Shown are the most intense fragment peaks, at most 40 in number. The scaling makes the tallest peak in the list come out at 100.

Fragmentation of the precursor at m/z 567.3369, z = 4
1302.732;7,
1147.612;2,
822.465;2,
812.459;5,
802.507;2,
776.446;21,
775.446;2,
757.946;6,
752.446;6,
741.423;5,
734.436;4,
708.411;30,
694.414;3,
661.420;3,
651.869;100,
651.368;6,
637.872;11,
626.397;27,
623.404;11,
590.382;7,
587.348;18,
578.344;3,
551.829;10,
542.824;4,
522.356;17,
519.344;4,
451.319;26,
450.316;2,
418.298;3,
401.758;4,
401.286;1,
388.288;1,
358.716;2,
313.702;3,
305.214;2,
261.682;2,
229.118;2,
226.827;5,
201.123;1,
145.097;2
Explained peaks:
mz,ion
201.123,int ID-CO
229.118,int ID
261.682,y2++
305.214,whole tag
401.758,b4++
451.319,y1
522.356,y2
542.824,b7-H2O++
551.829,b7++
578.344,b8-H2O++
587.348,b8++
623.404,y3
651.869,b9++
708.411,b10++
734.436,y4-H2O
752.446,y4
757.946,b11++
802.507,b4
822.465,b12++
1302.732,b9
Best match: [+304.2071]-RLIDQATAEIVETAK[+304.2071] (very high)
Calculated mass: 2265.3189 Da | Precursor error: -0.2 ppm | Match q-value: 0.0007 | Specificity: one end was not made by the enzyme | Residues the ladder does not order: R1-D4, Q5-T7

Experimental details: For digestion, trypsin was used. Data acquired on Orbitrap Fusion Lumos.